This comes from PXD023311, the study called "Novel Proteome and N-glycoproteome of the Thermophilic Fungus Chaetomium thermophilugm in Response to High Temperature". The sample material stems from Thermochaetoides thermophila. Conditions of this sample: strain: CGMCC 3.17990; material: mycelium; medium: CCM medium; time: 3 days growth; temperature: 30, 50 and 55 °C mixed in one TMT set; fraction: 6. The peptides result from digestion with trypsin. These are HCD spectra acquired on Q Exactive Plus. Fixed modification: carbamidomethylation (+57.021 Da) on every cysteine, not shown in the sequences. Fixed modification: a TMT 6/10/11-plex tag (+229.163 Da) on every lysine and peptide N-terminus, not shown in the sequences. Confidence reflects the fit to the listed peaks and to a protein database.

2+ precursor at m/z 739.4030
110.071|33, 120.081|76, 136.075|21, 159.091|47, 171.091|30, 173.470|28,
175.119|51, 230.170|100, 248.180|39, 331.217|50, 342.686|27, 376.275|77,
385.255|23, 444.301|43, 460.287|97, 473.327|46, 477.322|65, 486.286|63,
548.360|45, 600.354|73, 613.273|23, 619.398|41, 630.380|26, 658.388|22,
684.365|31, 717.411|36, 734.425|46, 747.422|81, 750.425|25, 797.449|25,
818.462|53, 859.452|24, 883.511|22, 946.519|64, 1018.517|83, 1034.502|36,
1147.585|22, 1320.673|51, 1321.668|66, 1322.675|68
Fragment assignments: 159.091 [immonium W] | 175.119 [y1] | 230.170 [cleaved tag] | 331.217 [b1] | 444.301 [b2] | 460.287 [y4] | 630.380 [b3] | 717.411 [b4] | 1018.517 [b6] | 1034.502 [y8] | 1147.585 [y9]
Call: TIWSWDLATR (firm, 99%)
Mods: only the fixed ones
Formula: C66[13C]4H105N16[15N]O18
Calculated mass: 1476.7928 Da
Mass error: -0.9 ppm
Bonds covered: 6 of 9
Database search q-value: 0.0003
Protein match: Putative transcriptional repressor protein (CTHT_0005420, G0RY49)
Protein positions: 114-123
Order not fixed by the main ion series: W5-D6, L7-T9